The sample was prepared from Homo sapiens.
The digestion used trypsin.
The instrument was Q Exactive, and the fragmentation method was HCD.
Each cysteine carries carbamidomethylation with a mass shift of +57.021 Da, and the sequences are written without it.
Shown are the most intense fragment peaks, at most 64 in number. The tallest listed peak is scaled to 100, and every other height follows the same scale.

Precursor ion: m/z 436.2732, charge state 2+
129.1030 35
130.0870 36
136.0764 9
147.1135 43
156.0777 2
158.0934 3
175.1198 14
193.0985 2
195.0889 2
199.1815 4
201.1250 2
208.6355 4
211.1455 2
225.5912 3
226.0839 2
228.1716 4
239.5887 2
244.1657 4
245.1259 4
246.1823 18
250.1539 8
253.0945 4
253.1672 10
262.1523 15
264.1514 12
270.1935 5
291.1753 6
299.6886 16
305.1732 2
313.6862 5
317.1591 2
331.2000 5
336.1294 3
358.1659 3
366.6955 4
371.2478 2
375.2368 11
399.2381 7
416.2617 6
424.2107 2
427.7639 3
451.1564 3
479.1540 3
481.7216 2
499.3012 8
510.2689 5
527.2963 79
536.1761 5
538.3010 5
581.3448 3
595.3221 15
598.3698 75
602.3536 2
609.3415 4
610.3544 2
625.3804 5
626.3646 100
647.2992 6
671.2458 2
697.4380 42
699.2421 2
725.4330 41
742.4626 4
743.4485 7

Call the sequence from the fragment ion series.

Given a precursor m/z of 436.2732 and a charge of 2+, the neutral mass equals 870.532 Da.

From the C-terminus, the y series, with water plus one proton (19.018) as its origin:
y1 147.1135: +128.0957 = K
y2 246.1823: +99.0688 = V
y 602.3536: +356.1713 = an unread stretch
Taking the last y ion from MH+ leaves 269.19 = a gap (could be L/I + R, in either order)

b ions: N-terminus first, starting mass one proton (1.007):
b2 270.1935: +269.1862 = a gap (could be L/I + R, in either order)
b3 399.2381: +129.0446 = E
b4 527.2963: +128.0582 = Q
b5 626.3646: +99.0683 = V
b6 725.4330: +99.0684 = V
Step from the final b ion to the whole peptide (MH+ - H2O): 128.10 = K

Putting the steps together: [269.1862]EQVVK. This is not a full sequence.

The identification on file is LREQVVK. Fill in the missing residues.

The gap of 269.1862 is LR, calculated 269.185.
The whole peptide comes to 870.529 Da, against 870.532 measured.

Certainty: 0.98
Assigned peaks:
* 626.3646 = b5
* 527.2963 = b4
* 598.3698 = a5
* 147.1135 = y1
* 697.4380 = a6
* 725.4330 = b6
* 130.0870 = y1-NH3
* 129.1030 = y1-H2O
* 246.1823 = y2
* 264.1514 = b4++
* 253.1672 = b2-NH3
* 499.3012 = a4
* 399.2381 = b3
* 270.1935 = b2
* 510.2689 = b4-NH3
* 313.6862 = b5++
* 609.3415 = b5-NH3
* 228.1716 = y2-H2O
* 427.7639 = prec-NH3++
* 602.3536 = y5
* 305.1732 = b5-NH3++